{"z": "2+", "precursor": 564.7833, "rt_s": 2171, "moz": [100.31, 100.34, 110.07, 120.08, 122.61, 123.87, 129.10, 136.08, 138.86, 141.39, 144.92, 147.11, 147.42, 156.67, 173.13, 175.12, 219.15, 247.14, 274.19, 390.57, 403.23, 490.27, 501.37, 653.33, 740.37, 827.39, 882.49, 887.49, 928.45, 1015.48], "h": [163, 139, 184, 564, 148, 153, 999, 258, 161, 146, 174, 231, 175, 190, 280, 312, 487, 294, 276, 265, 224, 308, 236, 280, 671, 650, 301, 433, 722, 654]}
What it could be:
* LSTSSYSQ[Deamidated]VR (confidence 98%)
Molecular formula: C47H77N13O19 | Calculated monoisotopic mass: 1127.5459 Da | Precursor error: +5.5 ppm | Matched intensity: 46% | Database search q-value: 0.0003 | Protein's organism: Homo sapiens | Residues the ladder does not order: none
Fragment assignments: 136.08 (imm Y); 173.13 (a2); 175.12 (y1); 274.19 (y2); 403.23 (y3); 490.27 (y4); 653.33 (y5); 740.37 (y6); 827.39 (y7); 928.45 (y8); 1015.48 (y9)

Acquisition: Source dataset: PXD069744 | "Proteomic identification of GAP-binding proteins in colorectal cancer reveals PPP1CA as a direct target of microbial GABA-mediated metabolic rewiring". Sample origin: Homo sapiens. Experimental condition: strain: RKO; material: cell lysate; health: colorectal cancer; treatment: vehicle (DMSO). Digest: trypsin. Which instrument and fragmentation? Orbitrap Fusion Lumos and HCD.